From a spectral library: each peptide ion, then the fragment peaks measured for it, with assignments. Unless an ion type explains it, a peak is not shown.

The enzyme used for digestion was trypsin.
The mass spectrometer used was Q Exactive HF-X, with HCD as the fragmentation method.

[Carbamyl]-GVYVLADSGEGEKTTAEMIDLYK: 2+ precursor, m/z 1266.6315
129.104;12 = y1-H2O
130.088;7 = y1-NH3
136.078;28 = immonium Y
147.115;14 = y1
200.106;20 = b2
263.143;7 = int. VY
292.171;5 = y2-H2O
310.180;31 = y2
335.178;10 = a3
360.162;4 = int. MID
363.171;87 = b3
423.266;28 = y3
445.217;5 = int. AEMI
462.241;100 = b4
538.294;27 = y4
575.327;43 = b5
646.364;16 = b6
651.377;7 = y5
761.394;4 = b7
766.875;5 = b15-H2O^2
782.419;11 = y6
802.404;5 = b16-H2O^2
848.421;6 = b8
886.433;21 = y16^2
911.469;8 = y7
943.947;6 = y17^2
979.471;11 = y18^2
982.498;8 = y8
1036.010;13 = y19^2
1083.553;7 = y9
1085.534;8 = y20^2
1167.067;8 = y21^2
1184.612;12 = y10
1216.589;4 = y22^2
1257.614;7 = prec-H2O^2
1258.119;32 = prec-NH3^2
1312.686;9 = y11
1498.758;11 = y13
1533.710;3 = b15-NH3
1550.722;3 = b15
1627.793;5 = y14
1684.828;10 = y15
1771.848;8 = y16
1886.855;9 = y17
1957.921;9 = y18
Confidence: 90%